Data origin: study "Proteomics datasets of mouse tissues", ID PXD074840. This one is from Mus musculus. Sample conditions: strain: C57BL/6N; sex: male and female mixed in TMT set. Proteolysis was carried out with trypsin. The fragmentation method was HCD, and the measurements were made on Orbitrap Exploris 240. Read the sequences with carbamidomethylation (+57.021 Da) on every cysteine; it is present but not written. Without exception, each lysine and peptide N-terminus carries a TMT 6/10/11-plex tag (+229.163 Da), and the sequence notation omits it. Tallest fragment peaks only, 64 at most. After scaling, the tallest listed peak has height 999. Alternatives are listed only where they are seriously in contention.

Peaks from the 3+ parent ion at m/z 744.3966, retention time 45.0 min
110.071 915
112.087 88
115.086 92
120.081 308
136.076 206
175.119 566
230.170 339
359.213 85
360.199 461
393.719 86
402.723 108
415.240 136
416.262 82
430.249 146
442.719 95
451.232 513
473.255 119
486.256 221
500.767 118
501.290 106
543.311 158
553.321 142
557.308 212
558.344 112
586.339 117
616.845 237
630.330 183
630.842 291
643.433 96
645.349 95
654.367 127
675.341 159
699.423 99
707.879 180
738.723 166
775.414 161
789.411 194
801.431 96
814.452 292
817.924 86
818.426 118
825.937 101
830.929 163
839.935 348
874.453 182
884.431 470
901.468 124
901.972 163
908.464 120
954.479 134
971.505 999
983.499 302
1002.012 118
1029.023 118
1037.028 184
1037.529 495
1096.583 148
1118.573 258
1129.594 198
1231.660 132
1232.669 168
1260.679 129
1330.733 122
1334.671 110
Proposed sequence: AEAERDVLFPGYTHLQR (very high, 99%)
Mods: only the fixed ones | Molecular formula: C97[13C]4H156N27[15N]O29 | Calculated monoisotopic mass: 2230.1698 Da | Precursor mass error: -0.8 ppm | Share of listed intensity explained: 68% | Source protein: Argininosuccinate lyase (Asl, Q91YI0) | Residues: 147-163 | Residues the ladder does not order: A1-E2, L15-Q16
Fragment ions: 110.071 = Imm-H, 112.087 = Imm-R-NH3, 120.081 = Imm-F, 136.076 = Imm-Y, 175.119 = y1, 230.170 = tag ion, 393.719 = b5++, 416.262 = y3, 430.249 = b2, 442.719 = b6-NH3++, 451.232 = b6++, 486.256 = y8++, 500.767 = b7++, 501.290 = b3, 553.321 = y4, 557.308 = b8++, 630.330 = b4, 630.842 = b9++, 654.367 = y5, 707.879 = b11++, 738.723 = precursor-NH3+++, 789.411 = b12++, 801.431 = y13++, 830.929 = b13-H2O++, 839.935 = b13++, 874.453 = y7, 884.431 = b6-NH3, 908.464 = b14++, 954.479 = y8-NH3, 971.505 = y8, 983.499 = b7-NH3, 1096.583 = b8-NH3, 1118.573 = y9, 1231.660 = y10, 1232.669 = y10 iso1, 1260.679 = b9, 1330.733 = y11